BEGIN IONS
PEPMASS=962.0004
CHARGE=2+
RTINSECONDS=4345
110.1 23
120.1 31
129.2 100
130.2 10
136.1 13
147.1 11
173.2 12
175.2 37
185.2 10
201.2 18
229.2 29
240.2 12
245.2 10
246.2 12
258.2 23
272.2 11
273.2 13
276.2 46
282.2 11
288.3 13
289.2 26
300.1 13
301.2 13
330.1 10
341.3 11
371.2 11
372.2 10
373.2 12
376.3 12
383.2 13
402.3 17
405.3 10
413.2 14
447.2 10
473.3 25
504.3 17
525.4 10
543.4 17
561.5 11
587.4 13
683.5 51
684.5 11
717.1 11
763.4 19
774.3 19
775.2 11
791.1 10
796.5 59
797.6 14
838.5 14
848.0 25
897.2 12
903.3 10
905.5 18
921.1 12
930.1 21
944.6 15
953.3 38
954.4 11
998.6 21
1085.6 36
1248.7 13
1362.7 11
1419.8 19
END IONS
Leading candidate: IDFKGNYSSDLPIAINR
Match probability: 99%
Also possible: none in contention
Mods: none
Calculated mass: 1921.9898 Da
Mass error: -1.8 ppm
Matched intensity: 49%
Backbone bonds with an ion: 14 of 16
Order not fixed by the main ion series: S9-D10, P12-I13
Annotated peaks: 120.1 (Imm-F), 136.1 (Imm-Y), 175.2 (y1), 201.2 (a2), 229.2 (b2), 289.2 (y2), 376.3 (b3), 402.3 (y3), 473.3 (y4), 504.3 (b4), 543.4 (b5-H2O or y10(2+)), 561.5 (b5), 683.5 (y6), 684.5 (y6+i), 796.5 (y7), 797.6 (y7+i), 838.5 (b7), 848.0 (y15(2+)), 905.5 (y16(2+)), 953.3 (p-H2O(2+)), 998.6 (y9), 1085.6 (y10), 1248.7 (y11), 1362.7 (y12), 1419.8 (y13)

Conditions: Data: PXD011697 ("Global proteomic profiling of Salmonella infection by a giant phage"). Sampled organism(s): Salmonella phage SPN3US. The sample: material: cells; medium: M9CA medium with glucose. The protein sample was treated with trypsin for digestion. Recorded on Orbitrap Fusion Lumos. Low-resolution MS/MS; allow 0.5 m/z on fragment masses.